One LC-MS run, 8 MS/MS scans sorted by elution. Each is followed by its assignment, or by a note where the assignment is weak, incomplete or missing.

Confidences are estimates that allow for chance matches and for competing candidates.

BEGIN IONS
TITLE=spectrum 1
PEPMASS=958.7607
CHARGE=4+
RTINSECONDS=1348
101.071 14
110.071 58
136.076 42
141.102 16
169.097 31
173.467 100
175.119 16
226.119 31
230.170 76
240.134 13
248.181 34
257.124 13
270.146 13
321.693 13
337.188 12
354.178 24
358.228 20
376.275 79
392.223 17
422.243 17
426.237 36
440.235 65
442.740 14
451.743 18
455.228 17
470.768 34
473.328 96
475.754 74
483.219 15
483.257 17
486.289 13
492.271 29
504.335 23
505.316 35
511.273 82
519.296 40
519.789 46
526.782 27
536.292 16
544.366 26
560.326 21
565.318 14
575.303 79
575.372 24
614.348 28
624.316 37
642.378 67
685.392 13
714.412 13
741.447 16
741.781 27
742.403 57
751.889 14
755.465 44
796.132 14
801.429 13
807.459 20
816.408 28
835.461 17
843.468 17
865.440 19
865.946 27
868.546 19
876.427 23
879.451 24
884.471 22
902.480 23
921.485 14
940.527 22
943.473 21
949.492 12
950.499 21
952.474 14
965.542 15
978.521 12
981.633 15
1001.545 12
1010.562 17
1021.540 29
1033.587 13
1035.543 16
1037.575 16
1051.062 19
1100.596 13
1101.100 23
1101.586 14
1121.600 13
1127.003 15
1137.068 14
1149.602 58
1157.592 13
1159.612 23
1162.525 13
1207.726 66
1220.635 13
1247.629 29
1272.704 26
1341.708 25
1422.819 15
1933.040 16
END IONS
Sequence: [TMT6plex]-QQQQHAAQPQQEVGDLQQHSQPELLLHEK[TMT6plex] as its M+1 isotope
Match confidence: confident, 98%
Alternative assignments: nothing close
Modifications: a TMT 6/10/11-plex tag on the N-terminus and a TMT 6/10/11-plex tag on K29
Calculated monoisotopic mass: 3829.9865 Da
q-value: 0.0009
Protein: SANT SWI3, ADA2, N-coR and TFIIIB'' DNA-binding domain-containing protein (CTHT_0012090, G0S124)
Location: 29-57
Species: Chaetomium thermophilum
Annotated peaks:
101.071 → immonium Q
110.071 → immonium H
226.119 → int QP
230.170 → intact tag
257.124 → int QQ
321.693 → y_3^2
354.178 → int QPQ
358.228 → b_1
376.275 → y_1
440.235 → b_5^2
475.754 → b_6^2
483.219 → int PQQE
486.289 → b_2
505.316 → y_2
511.273 → b_7^2
575.303 → b_8^2
614.348 → b_3
642.378 → y_3
714.412 → a_4
742.403 → b_4
751.889 → b_11^2
755.465 → y_4
816.408 → b_12^2
835.461 → y_12-H2O^2
865.946 → b_13^2
868.546 → y_5
950.499 → b_6
981.633 → y_6
1021.540 → b_7
1051.062 → y_16^2
1100.596 → y_17^2
1101.100 → y_17^2 M+1
1121.600 → a_8
1149.602 → b_8
1207.726 → y_8
1220.635 → y_19-NH3^2
1341.708 → y_21^2
1422.819 → y_10

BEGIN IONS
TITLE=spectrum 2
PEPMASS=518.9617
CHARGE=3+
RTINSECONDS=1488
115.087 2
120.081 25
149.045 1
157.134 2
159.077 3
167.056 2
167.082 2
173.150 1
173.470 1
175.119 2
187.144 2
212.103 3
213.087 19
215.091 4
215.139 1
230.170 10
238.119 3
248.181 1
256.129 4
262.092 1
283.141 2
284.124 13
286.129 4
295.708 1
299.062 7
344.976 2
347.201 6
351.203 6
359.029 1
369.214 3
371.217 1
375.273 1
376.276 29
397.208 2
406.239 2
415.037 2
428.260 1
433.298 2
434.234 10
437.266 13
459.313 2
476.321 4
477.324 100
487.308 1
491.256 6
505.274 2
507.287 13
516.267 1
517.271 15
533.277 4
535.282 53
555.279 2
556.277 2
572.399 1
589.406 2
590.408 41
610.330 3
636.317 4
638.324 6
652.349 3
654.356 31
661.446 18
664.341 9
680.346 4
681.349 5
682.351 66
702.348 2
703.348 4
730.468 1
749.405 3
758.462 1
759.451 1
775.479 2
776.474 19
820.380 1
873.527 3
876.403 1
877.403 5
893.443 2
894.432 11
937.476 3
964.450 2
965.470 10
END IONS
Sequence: no peptide assigned

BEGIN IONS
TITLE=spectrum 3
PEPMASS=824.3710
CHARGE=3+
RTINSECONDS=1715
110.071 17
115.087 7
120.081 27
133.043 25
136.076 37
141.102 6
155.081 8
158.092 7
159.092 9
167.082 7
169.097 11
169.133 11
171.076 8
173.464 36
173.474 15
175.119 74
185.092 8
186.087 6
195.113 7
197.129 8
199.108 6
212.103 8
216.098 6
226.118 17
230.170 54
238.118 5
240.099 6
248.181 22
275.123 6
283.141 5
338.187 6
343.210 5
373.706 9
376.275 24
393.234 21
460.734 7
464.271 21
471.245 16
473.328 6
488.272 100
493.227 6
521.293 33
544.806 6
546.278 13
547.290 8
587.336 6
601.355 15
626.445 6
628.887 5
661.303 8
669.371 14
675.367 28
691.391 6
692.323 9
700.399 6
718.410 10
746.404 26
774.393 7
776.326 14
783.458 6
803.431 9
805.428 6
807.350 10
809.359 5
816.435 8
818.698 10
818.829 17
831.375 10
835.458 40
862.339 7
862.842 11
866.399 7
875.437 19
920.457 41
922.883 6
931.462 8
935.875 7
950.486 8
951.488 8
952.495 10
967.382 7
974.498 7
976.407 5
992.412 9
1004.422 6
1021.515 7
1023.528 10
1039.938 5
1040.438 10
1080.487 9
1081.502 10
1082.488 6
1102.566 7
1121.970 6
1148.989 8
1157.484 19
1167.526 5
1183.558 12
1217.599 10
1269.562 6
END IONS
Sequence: [TMT6plex]-C[Carbamidomethyl]TSGGN[Deamidated]C[Carbamidomethyl]STVN[Deamidated]GAVTIDANWR
Match confidence: probable, 90%
Alternative assignments: nothing close
Modifications: a TMT 6/10/11-plex tag on the N-terminus, carbamidomethylation on C1, deamidation on N6, carbamidomethylation on C7 and deamidation on N11
Calculated monoisotopic mass: 2470.1056 Da
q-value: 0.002
Protein: Glucanase (CTHT_0031000, G0S477)
Location: 37-57
Species: Chaetomium thermophilum
Annotated peaks:
133.043 → immonium C(cam)
158.092 → y_1-NH3
159.092 → immonium W
175.119 → y_1
230.170 → intact tag
546.278 → y_4
661.303 → y_5
692.323 → b_5
774.393 → y_6
807.350 → b_6
818.698 → precursor-NH3^3
875.437 → y_7
967.382 → b_7
974.498 → y_8
1102.566 → y_10
1217.599 → y_11

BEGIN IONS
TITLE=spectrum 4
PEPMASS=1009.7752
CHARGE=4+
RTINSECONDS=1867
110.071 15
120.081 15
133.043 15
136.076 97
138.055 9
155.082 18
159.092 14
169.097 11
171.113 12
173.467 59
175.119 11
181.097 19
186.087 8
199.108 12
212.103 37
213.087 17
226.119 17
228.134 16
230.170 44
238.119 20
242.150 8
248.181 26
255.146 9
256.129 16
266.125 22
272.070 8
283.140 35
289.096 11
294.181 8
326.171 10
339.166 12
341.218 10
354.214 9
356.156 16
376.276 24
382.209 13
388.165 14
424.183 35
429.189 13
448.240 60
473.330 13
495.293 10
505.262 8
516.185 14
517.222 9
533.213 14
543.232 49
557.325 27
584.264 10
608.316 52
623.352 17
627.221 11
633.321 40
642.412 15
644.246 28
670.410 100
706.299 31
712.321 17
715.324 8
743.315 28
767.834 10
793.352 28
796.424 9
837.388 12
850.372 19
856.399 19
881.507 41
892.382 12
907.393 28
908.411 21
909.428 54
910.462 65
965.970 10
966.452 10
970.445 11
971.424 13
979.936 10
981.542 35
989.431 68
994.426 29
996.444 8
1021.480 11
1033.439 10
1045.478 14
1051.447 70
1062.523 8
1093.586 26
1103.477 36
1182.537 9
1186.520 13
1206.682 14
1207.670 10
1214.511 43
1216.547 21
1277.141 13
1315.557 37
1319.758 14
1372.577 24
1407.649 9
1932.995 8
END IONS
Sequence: [TMT6plex]-VNNIPNPDLIYPGQVLQIPGGQAPQHHAGGN[Deamidated]FGASAR as its M+1 isotope
Match confidence: probable, 85%
Alternative assignments: something unlisted - unlikely, 15%
Modifications: a TMT 6/10/11-plex tag on the N-terminus and deamidation on N31
Calculated monoisotopic mass: 4034.0714 Da
Protein: LysM domain-containing protein (CTHT_0025200, G0S5W8)
Location: 248-284
Species: Chaetomium thermophilum
Annotated peaks:
110.071 → immonium H
120.081 → immonium F
136.076 → immonium Y
175.119 → y_1
186.087 → int AGG
212.103 → int PGG
230.170 → intact tag
266.125 → int HAG
283.140 → int PGQ
326.171 → int PDL
341.218 → int QVL
382.209 → int PGQV
424.183 → int PNPD
495.293 → int PGQVL
557.325 → b_3
608.316 → y_6
623.352 → int PGQVLQ
642.412 → a_4
670.410 → b_4
837.388 → y_9
881.507 → b_6
909.428 → y_19^2
965.970 → y_20^2
1021.480 → y_21-NH3^2
1045.478 → y_11
1093.586 → b_8
1182.537 → y_12
1206.682 → b_9
1277.141 → y_26^2
1319.758 → b_10
1407.649 → y_14

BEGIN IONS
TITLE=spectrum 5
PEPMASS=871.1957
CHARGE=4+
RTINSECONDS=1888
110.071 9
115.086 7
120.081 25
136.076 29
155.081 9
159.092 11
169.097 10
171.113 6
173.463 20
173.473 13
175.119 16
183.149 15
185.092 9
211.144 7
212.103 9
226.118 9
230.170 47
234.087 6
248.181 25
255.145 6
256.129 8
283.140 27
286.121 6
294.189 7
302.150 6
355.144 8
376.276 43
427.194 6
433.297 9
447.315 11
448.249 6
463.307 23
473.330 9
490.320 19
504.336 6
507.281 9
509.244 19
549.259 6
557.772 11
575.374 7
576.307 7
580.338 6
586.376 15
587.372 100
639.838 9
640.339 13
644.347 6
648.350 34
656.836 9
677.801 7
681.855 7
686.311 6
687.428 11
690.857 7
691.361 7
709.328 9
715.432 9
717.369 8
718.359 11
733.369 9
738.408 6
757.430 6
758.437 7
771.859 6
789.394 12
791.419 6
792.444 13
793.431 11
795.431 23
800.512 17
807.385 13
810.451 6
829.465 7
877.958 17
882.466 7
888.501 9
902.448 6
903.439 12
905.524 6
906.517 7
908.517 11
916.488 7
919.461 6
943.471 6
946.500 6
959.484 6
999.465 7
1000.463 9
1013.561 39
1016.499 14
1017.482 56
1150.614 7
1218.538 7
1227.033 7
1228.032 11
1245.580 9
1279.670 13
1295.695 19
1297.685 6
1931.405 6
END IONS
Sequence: [TMT6plex]-ASNTN[Deamidated]ANNPMGSLGAAAGFPIPGQPSNQPGGK[TMT6plex]
Match confidence: possible, 50%
Alternative assignments: [TMT6plex]-ASN[Deamidated]TNANNPMGSLGAAAGFPIPGQPSNQPGGK[TMT6plex] - possible, 40%; something unlisted - unlikely, 10%
Protein: Transcription initiation factor TFIID subunit 10 (CTHT_0007610, G0RYR4)
Location: 121-152
Species: Chaetomium thermophilum
Annotated peaks (top candidate):
120.081 → immonium F
212.103 → int PGG
230.170 → intact tag
283.140 → int PGQ
286.121 → int PMG
294.189 → y_4^2
302.150 → int GFP
376.276 → y_1
427.194 → int QPSN
433.297 → y_2
490.320 → y_3
507.281 → y_8^2
587.372 → y_4
639.838 → y_11-NH3^2
640.339 → y_11-NH3^2 M+1
648.350 → y_11^2
715.432 → y_5
718.359 → b_5
789.394 → b_6
882.466 → y_16-NH3^2
903.439 → b_7
999.465 → b_8-H2O
1000.463 → b_8-NH3
1013.561 → y_8
1017.482 → b_8
1245.580 → b_10
1295.695 → y_11

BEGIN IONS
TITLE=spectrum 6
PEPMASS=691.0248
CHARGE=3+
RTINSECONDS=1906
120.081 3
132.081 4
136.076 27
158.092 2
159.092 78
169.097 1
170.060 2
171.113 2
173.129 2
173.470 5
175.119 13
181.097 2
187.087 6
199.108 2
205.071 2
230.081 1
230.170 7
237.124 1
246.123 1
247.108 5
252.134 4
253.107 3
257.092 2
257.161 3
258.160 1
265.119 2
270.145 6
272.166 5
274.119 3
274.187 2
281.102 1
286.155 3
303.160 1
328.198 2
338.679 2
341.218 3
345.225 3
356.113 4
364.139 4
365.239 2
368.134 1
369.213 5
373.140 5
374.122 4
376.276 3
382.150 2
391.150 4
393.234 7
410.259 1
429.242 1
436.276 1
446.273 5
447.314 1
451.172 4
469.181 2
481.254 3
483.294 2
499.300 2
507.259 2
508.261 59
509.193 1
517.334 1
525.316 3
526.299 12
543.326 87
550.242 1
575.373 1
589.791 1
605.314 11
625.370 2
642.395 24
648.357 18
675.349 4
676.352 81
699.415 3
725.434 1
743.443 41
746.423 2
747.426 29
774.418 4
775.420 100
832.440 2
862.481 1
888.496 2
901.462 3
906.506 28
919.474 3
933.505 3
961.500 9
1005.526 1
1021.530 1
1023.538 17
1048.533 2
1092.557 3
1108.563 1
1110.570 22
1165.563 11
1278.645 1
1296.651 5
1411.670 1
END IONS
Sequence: [TMT6plex]-YDPAVWSN[Deamidated]YTVPTAVR as its M+2 isotope
Match confidence: probable, 90%
Alternative assignments: nothing close
Modifications: a TMT 6/10/11-plex tag on the N-terminus and deamidation on N8
Calculated monoisotopic mass: 2068.0468 Da
Protein: Kelch repeat-containing protein (CTHT_0037860, G0S878)
Location: 435-450
Species: Chaetomium thermophilum
Annotated peaks:
136.076 → immonium Y
158.092 → y_1-NH3
159.092 → immonium W
169.097 → int PA
171.113 → int AV
175.119 → y_1
181.097 → int PT-H2O
199.108 → int PT
230.170 → intact tag
237.124 → int YT-CO
246.123 → int WS-CO
247.108 → int YT-H2O
252.134 → int PTA-H2O
257.161 → y_2-NH3
258.160 → int VW-CO
265.119 → int YT
270.145 → int PTA
272.166 → y_5^2
274.119 → int WS
274.187 → y_2
286.155 → int VW
328.198 → y_3-NH3
345.225 → y_3
365.239 → a_1
369.213 → int VPTA
393.234 → b_1
429.242 → y_4-NH3
446.273 → y_4
508.261 → b_2
525.316 → y_5-H2O
526.299 → y_5-NH3
543.326 → y_5
605.314 → b_3
625.370 → y_6-NH3
642.395 → y_6
648.357 → a_4
676.352 → b_4
725.434 → y_7-H2O
743.443 → y_7
747.426 → a_5
775.420 → b_5
888.496 → y_8-H2O
906.506 → y_8
933.505 → a_6
961.500 → b_6
1021.530 → y_9
1048.533 → b_7
1108.563 → y_10

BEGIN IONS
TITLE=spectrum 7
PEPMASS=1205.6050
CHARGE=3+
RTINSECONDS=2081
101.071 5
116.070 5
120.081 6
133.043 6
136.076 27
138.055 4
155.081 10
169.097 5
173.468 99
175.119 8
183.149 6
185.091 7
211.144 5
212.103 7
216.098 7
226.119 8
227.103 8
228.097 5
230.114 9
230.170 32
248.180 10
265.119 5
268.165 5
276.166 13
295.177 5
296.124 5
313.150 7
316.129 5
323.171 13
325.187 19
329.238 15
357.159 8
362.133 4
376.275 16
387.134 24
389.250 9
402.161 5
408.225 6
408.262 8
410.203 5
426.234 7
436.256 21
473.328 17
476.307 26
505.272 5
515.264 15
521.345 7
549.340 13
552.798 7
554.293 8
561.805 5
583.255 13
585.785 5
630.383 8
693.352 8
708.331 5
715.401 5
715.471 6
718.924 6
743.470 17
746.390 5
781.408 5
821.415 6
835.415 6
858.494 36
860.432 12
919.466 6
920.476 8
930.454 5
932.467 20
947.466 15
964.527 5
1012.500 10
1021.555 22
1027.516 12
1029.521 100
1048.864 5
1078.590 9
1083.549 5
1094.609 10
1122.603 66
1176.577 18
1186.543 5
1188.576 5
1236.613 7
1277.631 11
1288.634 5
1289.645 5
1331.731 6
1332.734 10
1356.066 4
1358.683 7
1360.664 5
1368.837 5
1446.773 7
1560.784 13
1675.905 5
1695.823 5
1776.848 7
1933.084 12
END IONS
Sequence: [TMT6plex]-VFPGIDYTPLNTQYPEC[Carbamidomethyl]LTFPPSQNN[Deamidated]ITR as its M+2 isotope
Match confidence: possible, 60%
Alternative assignments: [TMT6plex]-VFPGIDYTPLNTQYPEC[Carbamidomethyl]LTFPPSQN[Deamidated]NITR as its M+2 isotope - unlikely, 20%; [TMT6plex]-VFPGIDYTPLNTQYPEC[Carbamidomethyl]LTFPPSQ[Deamidated]NNITR as its M+2 isotope - unlikely, 10%
Protein: glucan endo-1,3-beta-D-glucosidase (CTHT_0003990, G0RZS2)
Location: 416-444
Species: Chaetomium thermophilum
Annotated peaks (top candidate):
101.071 → immonium Q
120.081 → immonium F
133.043 → immonium C(cam)
136.076 → immonium Y
175.119 → y_1
230.170 → intact tag
268.165 → int PGI
276.166 → y_2
313.150 → int PSQ
325.187 → int PLN
329.238 → b_1
387.134 → int PEC[Carbamidomethyl]
389.250 → y_3
410.203 → int PPSQ
426.234 → int TPLN
476.307 → b_2
554.293 → int PLNTQ
630.383 → b_4
715.471 → a_5
743.470 → b_5
746.390 → y_6
858.494 → b_6
930.454 → y_8
1021.555 → b_7
1027.516 → y_9
1094.609 → a_8
1122.603 → b_8
1188.576 → y_20-H2O^2
1332.734 → b_10
1446.773 → b_11
1675.905 → b_13

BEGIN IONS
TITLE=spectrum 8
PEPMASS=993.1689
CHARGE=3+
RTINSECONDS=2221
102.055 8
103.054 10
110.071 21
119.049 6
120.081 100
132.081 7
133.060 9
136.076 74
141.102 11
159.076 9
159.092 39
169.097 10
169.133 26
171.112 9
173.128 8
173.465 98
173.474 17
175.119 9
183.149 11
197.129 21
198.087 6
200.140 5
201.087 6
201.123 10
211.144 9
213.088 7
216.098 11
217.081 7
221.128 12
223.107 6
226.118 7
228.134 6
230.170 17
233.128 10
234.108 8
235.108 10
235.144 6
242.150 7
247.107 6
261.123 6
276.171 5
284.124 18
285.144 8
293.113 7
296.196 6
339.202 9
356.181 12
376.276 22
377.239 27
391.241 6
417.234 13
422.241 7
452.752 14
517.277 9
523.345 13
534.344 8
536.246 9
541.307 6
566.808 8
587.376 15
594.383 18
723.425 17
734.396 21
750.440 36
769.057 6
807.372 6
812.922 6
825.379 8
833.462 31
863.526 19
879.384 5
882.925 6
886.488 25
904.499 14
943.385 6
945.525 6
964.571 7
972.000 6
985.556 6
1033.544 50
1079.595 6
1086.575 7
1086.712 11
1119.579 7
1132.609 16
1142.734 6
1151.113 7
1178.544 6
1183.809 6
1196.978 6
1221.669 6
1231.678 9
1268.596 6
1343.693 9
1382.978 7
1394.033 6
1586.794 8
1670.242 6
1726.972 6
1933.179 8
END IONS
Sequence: none found

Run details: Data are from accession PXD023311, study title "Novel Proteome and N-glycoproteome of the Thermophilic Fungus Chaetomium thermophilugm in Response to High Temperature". Organism: Thermochaetoides thermophila. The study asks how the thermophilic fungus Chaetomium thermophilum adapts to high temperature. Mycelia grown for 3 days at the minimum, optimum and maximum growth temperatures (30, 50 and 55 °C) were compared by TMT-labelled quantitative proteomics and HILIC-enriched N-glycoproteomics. The sample: strain: CGMCC 3.17990; material: mycelium; medium: CCM medium; time: 3 days growth; temperature: 30, 50 and 55 °C mixed in one TMT set; fraction: 3. Digestion: trypsin. Fragment spectra were generated by HCD and measured on Q Exactive Plus.